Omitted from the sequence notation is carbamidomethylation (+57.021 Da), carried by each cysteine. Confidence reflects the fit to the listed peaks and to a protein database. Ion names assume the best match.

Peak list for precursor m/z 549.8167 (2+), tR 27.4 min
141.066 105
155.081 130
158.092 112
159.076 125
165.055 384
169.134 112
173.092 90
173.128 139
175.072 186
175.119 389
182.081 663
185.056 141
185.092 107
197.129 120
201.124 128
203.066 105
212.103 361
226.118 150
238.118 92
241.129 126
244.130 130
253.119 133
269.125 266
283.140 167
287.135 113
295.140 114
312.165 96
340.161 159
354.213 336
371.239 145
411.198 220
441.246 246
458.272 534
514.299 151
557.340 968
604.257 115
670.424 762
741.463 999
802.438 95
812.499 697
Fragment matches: 175.119 y1 +R | 371.239 y3 +PV | 458.272 y4 +S | 557.340 y5 +V | 670.424 y6 +I | 741.463 y7 +A | 812.499 y8 +A | 287.135 b4 | 354.213 y3-NH3 | 441.246 y4-NH3 | 269.125 b4-H2O | 340.161 b5-H2O | 411.198 b6-H2O | 158.092 a3 | 141.066 internal GT-H2O | 155.081 internal TA-H2O | 159.076 internal GT | 169.134 internal PV-CO | 173.092 internal TA | 185.092 internal SP | 197.129 internal PV | 226.118 internal TAA-H2O | 244.130 internal TAA
Top hit: GAGTAAIVSPVR 99%
Molecular formula: C47H83N15O15; Precursor error: -0.4 ppm; Bond coverage: 7 of 11; Protein match: Branched-chain-amino-acid aminotransferase (MMYC01_205524, A0A175W2R0); Residues: 355-366; Species: Madurella mycetomatis; Measured neutral mass: 1097.619 Da; Termini: one end was not made by the enzyme

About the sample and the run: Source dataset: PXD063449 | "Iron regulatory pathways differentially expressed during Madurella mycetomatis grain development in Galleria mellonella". Sample: Madurella mycetomatis. Sample details: strain: MM55; material: mycelia; treatment: iron limitation; time: 7 days; medium: iron-deplete yeast nitrogen base with glucose and glutamine, pH 6.5; extract: SDS lysate, FASP tryptic digest. Peptides were produced with trypsin as the protease. MS/MS on Q Exactive, fragmentation by HCD.